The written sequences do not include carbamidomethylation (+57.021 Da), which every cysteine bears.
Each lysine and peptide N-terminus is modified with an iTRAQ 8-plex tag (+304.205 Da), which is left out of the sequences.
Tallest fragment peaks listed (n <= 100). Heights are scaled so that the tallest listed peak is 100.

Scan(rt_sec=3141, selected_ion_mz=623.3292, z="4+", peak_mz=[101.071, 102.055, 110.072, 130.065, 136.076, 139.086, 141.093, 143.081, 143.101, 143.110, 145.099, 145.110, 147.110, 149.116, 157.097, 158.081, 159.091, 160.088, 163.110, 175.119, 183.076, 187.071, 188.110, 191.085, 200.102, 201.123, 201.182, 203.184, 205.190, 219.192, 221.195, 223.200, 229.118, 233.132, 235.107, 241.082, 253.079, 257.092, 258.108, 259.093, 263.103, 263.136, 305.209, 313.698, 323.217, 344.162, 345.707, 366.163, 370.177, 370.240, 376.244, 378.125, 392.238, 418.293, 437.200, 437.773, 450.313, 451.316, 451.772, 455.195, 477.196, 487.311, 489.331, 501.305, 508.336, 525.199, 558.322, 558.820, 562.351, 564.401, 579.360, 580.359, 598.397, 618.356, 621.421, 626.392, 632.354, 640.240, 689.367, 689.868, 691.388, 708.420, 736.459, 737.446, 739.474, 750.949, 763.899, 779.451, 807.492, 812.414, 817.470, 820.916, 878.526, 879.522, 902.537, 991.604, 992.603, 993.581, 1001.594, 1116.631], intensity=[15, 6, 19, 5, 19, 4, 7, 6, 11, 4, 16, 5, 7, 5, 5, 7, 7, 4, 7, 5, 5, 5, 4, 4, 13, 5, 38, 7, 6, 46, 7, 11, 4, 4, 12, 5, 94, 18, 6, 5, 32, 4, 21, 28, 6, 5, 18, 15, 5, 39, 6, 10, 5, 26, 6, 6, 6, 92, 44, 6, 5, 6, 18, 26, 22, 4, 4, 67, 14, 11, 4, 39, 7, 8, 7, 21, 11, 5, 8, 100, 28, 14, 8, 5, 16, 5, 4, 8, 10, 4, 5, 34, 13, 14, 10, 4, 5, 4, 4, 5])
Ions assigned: 101.071 -> imm. Q; 102.055 -> imm. E; 110.072 -> imm. H; 136.076 -> imm. Y; 143.081 -> internal AA; 187.071 -> internal DA; 200.102 -> internal AQ; 235.107 -> internal DF-CO; 258.108 -> internal QE; 263.103 -> internal DF; 263.136 -> internal YV; 305.209 -> intact tag; 313.698 -> b3²⁺; 345.707 -> y3-H2O²⁺; 370.240 -> b4²⁺; 378.125 -> internal DFD; 418.293 -> b1; 451.316 -> y1; 451.772 -> b5²⁺; 477.196 -> internal VDFD; 489.331 -> b2; 501.305 -> b6²⁺; 525.199 -> internal DFDF; 558.820 -> b7²⁺; 562.351 -> y2-H2O; 580.359 -> y2; 598.397 -> a3; 626.392 -> b3; 632.354 -> b8²⁺; 689.868 -> b9²⁺; 691.388 -> y3-NH3; 708.420 -> y3; 739.474 -> b4; 779.451 -> y4; 820.916 -> b11²⁺; 902.537 -> b5; 1001.594 -> b6; 1116.631 -> b7
Best match: LAHLYVDFDFDAAQEK (very high)
Molecular formula: C101[13C]14H172N26[15N]2O33
Error: -7.0 ppm
Share of listed intensity explained: 59%
Protein: Eukaryotic translation initiation factor 3 subunit E (C7M84_023789, A0A423U309)
Position in protein: 295-310
Organism: Penaeus vannamei
Precursor neutral mass: 2489.288 Da
Specificity: one end was not made by the enzyme

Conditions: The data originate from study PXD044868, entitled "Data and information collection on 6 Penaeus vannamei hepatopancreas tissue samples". Source species: Penaeus vannamei. The sample: material: hepatopancreas; treatment: white spot syndrome virus infection; time: 12 h post infection. Proteins were proteolysed with trypsin. MS used: Q Exactive HF.